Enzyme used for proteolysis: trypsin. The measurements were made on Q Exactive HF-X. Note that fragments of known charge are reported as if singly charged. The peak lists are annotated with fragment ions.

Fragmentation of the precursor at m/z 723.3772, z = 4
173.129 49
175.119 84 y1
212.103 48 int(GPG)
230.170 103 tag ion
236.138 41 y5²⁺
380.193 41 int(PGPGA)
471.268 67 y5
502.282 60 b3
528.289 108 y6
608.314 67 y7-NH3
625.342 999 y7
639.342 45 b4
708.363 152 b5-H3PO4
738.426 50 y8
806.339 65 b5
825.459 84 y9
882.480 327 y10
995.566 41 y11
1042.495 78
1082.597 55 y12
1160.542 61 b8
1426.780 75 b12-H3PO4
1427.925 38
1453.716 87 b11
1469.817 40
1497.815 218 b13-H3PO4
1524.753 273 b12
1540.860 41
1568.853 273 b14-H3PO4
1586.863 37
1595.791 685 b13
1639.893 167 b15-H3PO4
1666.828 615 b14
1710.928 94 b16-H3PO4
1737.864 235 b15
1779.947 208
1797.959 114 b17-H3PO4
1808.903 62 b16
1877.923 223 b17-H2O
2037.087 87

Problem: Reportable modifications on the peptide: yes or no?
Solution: Yes, specifically a TMT 6/10/11-plex tag on the N-terminus and phosphorylation on S5.

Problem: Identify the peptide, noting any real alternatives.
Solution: (tmt)-GSQHS(ph)PTRPPVAAAAASLGSLPGPGAAR, 99%

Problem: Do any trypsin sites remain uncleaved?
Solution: No missed cleavages.

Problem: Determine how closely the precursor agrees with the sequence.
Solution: With a calculated m/z of 723.3776, the error comes to -0.6 ppm.

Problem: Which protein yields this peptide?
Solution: Glucocorticoid-induced transcript 1 protein (GLCCI1, Q86VQ1), residues 75 to 102.